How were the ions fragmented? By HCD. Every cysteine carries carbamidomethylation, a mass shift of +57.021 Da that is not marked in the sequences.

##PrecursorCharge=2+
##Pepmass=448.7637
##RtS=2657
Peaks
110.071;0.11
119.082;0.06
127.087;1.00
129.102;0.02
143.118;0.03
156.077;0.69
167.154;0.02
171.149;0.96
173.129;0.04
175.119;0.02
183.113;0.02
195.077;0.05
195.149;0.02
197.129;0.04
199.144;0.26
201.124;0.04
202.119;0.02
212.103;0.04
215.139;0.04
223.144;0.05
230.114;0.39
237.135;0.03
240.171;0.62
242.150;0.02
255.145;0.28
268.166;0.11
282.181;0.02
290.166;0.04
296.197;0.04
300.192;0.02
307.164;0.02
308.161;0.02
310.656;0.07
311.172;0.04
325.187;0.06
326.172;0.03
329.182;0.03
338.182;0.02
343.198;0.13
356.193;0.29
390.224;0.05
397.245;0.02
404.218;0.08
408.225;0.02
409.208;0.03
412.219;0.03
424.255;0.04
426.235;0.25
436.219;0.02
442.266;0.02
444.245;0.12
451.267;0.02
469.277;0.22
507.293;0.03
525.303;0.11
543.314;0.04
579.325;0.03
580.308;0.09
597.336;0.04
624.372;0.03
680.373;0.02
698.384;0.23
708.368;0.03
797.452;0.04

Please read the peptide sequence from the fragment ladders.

Charge 2+ and m/z 448.7637 put the neutral mass of the precursor at 895.513 Da.

The y series is read from the C-terminus and starts from water plus a proton (19.018):
y1 156.077: +137.059 = H
y2 255.145: +99.068 = V
y3 356.193: +101.048 = T
y4 469.277: +113.084 = L/I
y5 597.336: +128.059 = Q
y6 698.384: +101.048 = T
y7 797.452: +99.068 = V
Last y ion to whole peptide (MH+): 99.07 = V

b ladder (N-terminus first), start = proton (1.007):
b2 199.144: +198.137 = tentatively V + V
b3 300.192: +101.048 = T

Matched peptide: VVTQITVH. Calculated mass: 895.513 Da. Telling L from I takes more than these masses.

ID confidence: 99%
Marked peaks:
  110.071 immonium H
  156.077 y1
  171.149 a2
  173.129 int. VT-CO
  183.113 int. VT-H2O
  197.129 int. IT-H2O
  199.144 b2
  201.124 int. VT
  202.119 int. TQ-CO
  212.103 int. TQ-H2O
  215.139 int. IT
  230.114 int. TQ
  237.135 y2-H2O
  242.150 int. QI
  255.145 y2
  282.181 b3-H2O
  290.166 y5-H2O^2
  300.192 b3
  311.172 int. VTQ-H2O
  325.187 int. TQI-H2O
  329.182 int. VTQ
  338.182 y3-H2O
  343.198 int. TQI
  356.193 y3
  390.224 y7-H2O^2
  442.266 int. VTQI
  444.245 int. TQIT
  451.267 y4-H2O
  469.277 y4
  579.325 y5-H2O
  580.308 y5-NH3
  597.336 y5
  624.372 b6-H2O
  680.373 y6-H2O
  698.384 y6
  797.452 y7